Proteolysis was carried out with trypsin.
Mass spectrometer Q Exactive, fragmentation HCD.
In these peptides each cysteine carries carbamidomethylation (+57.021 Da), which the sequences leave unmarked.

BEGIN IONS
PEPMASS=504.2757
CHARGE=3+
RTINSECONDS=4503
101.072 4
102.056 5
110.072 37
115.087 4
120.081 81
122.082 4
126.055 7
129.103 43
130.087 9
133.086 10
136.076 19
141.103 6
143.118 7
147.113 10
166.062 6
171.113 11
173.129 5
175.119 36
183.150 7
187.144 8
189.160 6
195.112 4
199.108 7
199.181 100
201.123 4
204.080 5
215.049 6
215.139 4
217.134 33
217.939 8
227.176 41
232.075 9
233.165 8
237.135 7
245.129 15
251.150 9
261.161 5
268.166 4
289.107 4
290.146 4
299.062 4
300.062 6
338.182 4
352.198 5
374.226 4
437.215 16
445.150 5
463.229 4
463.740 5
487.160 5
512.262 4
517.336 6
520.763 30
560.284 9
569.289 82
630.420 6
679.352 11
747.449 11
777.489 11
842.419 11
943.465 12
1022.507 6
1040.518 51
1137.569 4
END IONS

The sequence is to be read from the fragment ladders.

A precursor at m/z 504.2757 with charge 3+ means a neutral mass of 1509.805 Da.

Take water plus a proton (19.018) as the start and read the y series from the C-terminus:
y1 175.119: +156.101 = R
y2 290.146: +115.027 = D
y3 437.215: +147.069 = F
y? 679.352: +242.137 = a gap, perhaps E + L/I, or K + N
y? 842.419: +163.067 = Y
y? 943.465: +101.046 = T
y? 1040.518: +97.053 = P
y? 1137.569: +97.051 = P
Gap between the last y ion and the whole peptide (MH+): 373.24 = a gap, not read here

Result: <373.24>PPTY<242.137>FDR, incomplete where a mass is shown.

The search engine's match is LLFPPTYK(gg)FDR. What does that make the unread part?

373.24: LLF, 373.237 by calculation
242.137: K(gg), 242.138 by calculation
Peptide mass: 1509.798 Da (calculated).

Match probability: 99%
Peak assignments: 199.181 is a2, 569.289 is y8(2+), 120.081 is imm(F), 1040.518 is y7, 227.176 is b2, 175.119 is y1, 217.134 is internal-FP-CO, 520.763 is y7(2+), 136.076 is imm(Y), 437.215 is y3, 245.129 is internal-FP, 943.465 is y6, 842.419 is y5, 171.113 is internal-PT-CO, 679.352 is y4, 560.284 is y8-H2O(2+), 233.165 is internal-LF-CO, 199.108 is internal-PT, 1022.507 is y7-H2O, 261.161 is internal-LF, 290.146 is y2, 195.112 is internal-PP, 1137.569 is y8, 463.229 is y6-H2O(2+)